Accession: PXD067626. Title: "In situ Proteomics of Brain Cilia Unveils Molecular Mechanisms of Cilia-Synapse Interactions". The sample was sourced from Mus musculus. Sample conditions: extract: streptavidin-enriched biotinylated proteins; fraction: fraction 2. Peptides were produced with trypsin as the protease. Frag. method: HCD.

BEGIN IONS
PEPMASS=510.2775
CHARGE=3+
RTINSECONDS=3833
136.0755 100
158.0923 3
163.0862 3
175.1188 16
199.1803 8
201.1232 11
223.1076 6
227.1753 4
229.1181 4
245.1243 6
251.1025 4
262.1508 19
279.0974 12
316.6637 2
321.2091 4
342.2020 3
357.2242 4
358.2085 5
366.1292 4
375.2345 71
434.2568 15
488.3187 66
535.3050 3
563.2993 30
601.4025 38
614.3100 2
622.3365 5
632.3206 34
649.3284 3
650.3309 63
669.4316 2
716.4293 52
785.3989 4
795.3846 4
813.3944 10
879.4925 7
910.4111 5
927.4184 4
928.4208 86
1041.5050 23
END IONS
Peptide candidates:
#1 (+304.21)-EESYDLILSR | very strong
Modifications: a TMTpro tag on the N-terminus; Formula: C61[13C]7H110N14[15N]2O23; Calculated mass: 1527.8105 Da; Explained intensity: 97%; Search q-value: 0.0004; From protein: Glutathione S-transferase A4 (Gsta4, P24472); Protein's organism: Mus musculus; Neutral mass: 1527.811 Da
Fragment annotation: {"136.0755": "imm. Y", "158.0923": "y1-17", "175.1188": "y1", "199.1803": "internal LI-28", "201.1232": "internal LS", "223.1076": "internal SY-28", "227.1753": "internal LI", "229.1181": "internal DL", "245.1243": "y2-17", "251.1025": "internal SY", "262.1508": "y2", "279.0974": "internal YD", "342.2020": "internal DLI", "357.2242": "y3-18", "358.2085": "y3-17", "366.1292": "internal SYD", "375.2345": "y3", "434.2568": "b1", "488.3187": "y4", "535.3050": "a2", "563.2993": "b2", "601.4025": "y5", "622.3365": "a3", "632.3206": "b3-18", "650.3309": "b3", "716.4293": "y6", "785.3989": "a4", "795.3846": "b4-18", "813.3944": "b4", "879.4925": "y7", "910.4111": "b5-18", "928.4208": "b5", "1041.5050": "b6"}